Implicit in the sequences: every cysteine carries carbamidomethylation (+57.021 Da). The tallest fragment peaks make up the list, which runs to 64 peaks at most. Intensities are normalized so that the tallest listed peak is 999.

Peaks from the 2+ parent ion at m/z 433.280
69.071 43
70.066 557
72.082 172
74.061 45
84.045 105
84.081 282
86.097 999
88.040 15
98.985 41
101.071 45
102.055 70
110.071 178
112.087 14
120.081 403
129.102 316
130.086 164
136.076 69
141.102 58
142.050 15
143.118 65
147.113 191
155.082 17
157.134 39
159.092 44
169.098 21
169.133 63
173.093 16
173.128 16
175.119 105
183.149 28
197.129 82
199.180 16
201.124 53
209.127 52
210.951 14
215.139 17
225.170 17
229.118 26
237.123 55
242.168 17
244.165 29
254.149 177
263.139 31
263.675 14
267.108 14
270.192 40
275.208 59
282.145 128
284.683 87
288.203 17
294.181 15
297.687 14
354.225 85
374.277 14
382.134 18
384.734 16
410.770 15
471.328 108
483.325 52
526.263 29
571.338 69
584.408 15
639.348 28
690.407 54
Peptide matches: unidentified
Observed mass: 864.545 Da

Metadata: Derived from Homo sapiens. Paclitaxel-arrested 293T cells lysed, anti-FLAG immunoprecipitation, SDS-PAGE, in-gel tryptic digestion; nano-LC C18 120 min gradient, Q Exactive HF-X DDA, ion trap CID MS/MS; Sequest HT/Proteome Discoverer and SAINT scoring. Conditions of this sample: strain: HEK293T; material: cells; treatment: paclitaxel (mitotic arrest); time: mitosis; medium: DMEM with 10% fetal bovine serum; extract: anti-FLAG immunoprecipitation, in-gel digest. Protein cleavage by trypsin. The fragmentation method was HCD.